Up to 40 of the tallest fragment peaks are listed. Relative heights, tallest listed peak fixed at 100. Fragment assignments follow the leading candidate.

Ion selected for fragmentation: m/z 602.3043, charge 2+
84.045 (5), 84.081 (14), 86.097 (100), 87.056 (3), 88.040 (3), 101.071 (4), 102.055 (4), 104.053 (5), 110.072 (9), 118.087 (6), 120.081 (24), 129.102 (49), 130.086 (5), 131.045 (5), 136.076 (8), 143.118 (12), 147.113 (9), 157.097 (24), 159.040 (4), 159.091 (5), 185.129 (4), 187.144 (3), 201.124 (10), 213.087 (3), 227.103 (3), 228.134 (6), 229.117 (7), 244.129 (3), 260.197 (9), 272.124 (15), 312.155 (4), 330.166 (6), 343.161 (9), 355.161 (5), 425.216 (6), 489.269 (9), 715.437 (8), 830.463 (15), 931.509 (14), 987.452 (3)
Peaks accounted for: {"118.087": "y(1) +V", "157.097": "b(1) +(carb)-I", "228.134": "b(2) +A", "987.452": "b(9)", "425.216": "b(4)-H2O", "129.102": "a(1)", "201.124": "int VE-CO", "229.117": "int VE", "84.045": "imm E-H2O", "86.097": "imm L/I", "101.071": "imm Q", "102.055": "imm E", "104.053": "imm M"}
Peptide matches:
1. (carb)-IAQSMVEQGVV | weak, 40%
Observed mass: 1202.594 Da

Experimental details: Material from Nematostella vectensis was analysed. Digested with trypsin. Instrument | Q Exactive. Peaks come from MaxQuant's processed lists, in which most multiply charged fragments are given as 1+.